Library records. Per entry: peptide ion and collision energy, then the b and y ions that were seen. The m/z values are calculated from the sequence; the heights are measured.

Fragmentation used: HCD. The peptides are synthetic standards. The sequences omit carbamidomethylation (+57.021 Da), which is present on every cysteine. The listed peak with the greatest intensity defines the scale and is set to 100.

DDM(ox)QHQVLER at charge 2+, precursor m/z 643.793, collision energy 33
175.119 98 y_1
231.061 16 b_2
304.162 22 y_2
378.097 15 b_3
391.219 44 y_6(2+)
417.246 45 y_3
516.314 55 y_4
528.766 32 y_8(2+)
586.280 14 y_9(2+)
643.214 7 b_5
644.373 30 y_5
771.273 14 b_6
781.432 100 y_6
870.341 13 b_7
909.490 28 y_7
983.425 6 b_8

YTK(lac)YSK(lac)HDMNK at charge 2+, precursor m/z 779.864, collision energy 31
147.113 47 y_1
261.156 36 y_2
265.118 30 b_2
358.169 1 b_5(2+)
392.196 32 y_3
465.234 52 b_3
507.223 47 y_4
526.756 4 b_7(2+)
547.750 4 y_8(2+)
584.269 11 b_8(2+)
628.298 9 b_4
644.282 56 y_5
647.808 53 y_9(2+)
698.332 56 y_10(2+)
715.330 3 b_5
844.398 14 y_6
915.446 8 b_6
931.430 99 y_7
1052.505 3 b_7
1094.494 100 y_8
1167.532 23 b_8
1294.610 37 y_9
1298.572 4 b_9
1395.657 13 y_10
1412.615 6 b_10

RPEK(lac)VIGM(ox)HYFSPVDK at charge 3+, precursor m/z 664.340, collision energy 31
147.113 100 y_1
254.161 7 b_2
262.140 64 y_2
292.164 8 b_4(2+)
341.698 4 b_5(2+)
361.208 6 y_3
426.751 4 b_7(2+)
428.216 14 y_7(2+)
458.261 20 y_4
496.745 17 y_8(2+)
500.268 5 b_8(2+)
568.798 30 b_9(2+)
570.263 17 y_9(2+)
583.320 13 b_4
650.329 28 b_10(2+)
682.388 14 b_5
692.361 34 y_6
723.864 10 b_11(2+)
767.380 27 b_12(2+)
795.472 12 b_6
815.906 7 b_13(2+)
852.494 11 b_7
855.425 55 y_7
865.440 13 b_14(2+)
922.954 11 b_15(2+)
992.484 8 y_8
999.529 15 b_8
1139.519 3 y_9
1446.720 1 b_11

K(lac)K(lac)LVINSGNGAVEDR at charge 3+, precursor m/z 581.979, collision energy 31
175.119 67 y_1
201.123 7 b_2(2+)
259.632 7 y_4(2+)
290.146 32 y_2
295.151 4 y_5(2+)
307.200 6 b_4(2+)
323.661 3 y_6(2+)
363.742 7 b_5(2+)
380.683 2 y_7(2+)
401.239 37 b_2
419.188 76 y_3
420.763 1 b_6(2+)
452.710 1 y_9(2+)
464.279 14 b_7(2+)
492.790 2 b_8(2+)
514.324 73 b_3
518.257 81 y_4
549.811 16 b_9(2+)
578.322 17 b_10(2+)
589.294 36 y_5
613.392 100 b_4
615.807 1 y_12(2+)
646.315 64 y_6
726.476 34 b_5
760.358 35 y_7
817.380 34 y_8
840.519 9 b_6
904.412 8 y_9
927.551 2 b_7
984.572 4 b_8
1018.455 7 y_10
1131.539 2 y_11

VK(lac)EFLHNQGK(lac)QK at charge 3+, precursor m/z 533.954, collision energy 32
138.089 1 y_2(2+)
147.113 36 y_1
275.171 16 y_2
300.192 52 b_2
330.687 2 y_5(2+)
387.709 4 y_6(2+)
413.727 9 b_6(2+)
429.234 20 b_3
456.238 50 y_7(2+)
470.748 7 b_7(2+)
475.287 6 y_3
512.780 24 y_8(2+)
532.309 31 y_4
563.288 3 b_9(2+)
576.303 10 b_4
586.315 39 y_9(2+)
650.836 92 y_10(2+)
660.367 25 y_5
663.346 2 b_10(2+)
689.387 8 b_5
727.375 7 b_11(2+)
750.894 100 y_11(2+)
774.410 57 y_6
826.446 12 b_6
911.469 28 y_7
940.489 3 b_7
1024.553 14 y_8
1068.547 1 b_8
1125.569 5 b_9
1171.622 4 y_9
1300.664 2 y_10

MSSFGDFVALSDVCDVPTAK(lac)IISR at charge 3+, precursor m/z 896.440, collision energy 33
175.119 4 y_1
219.080 1 b_2
262.151 6 y_2
306.112 1 b_3
344.721 1 y_5(2+)
375.235 5 y_3
430.764 1 y_7(2+)
453.180 1 b_4
479.290 17 y_8(2+)
488.319 5 y_4
528.824 1 y_9(2+)
625.229 2 b_6
688.435 5 y_5
759.472 9 y_6
772.297 2 b_7
860.520 10 y_7
871.365 4 b_8
942.403 5 b_9
957.573 100 y_8
1055.487 2 b_10
1056.641 7 y_9
1142.519 1 b_11
1171.668 10 y_10
1257.546 3 b_12
1356.614 1 b_13

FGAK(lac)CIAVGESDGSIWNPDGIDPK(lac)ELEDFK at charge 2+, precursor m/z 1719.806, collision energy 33
294.181 20 y_2
976.492 27 b_9
1077.546 100 y_8
1192.573 33 y_9
1362.679 31 y_11
1574.758 39 y_13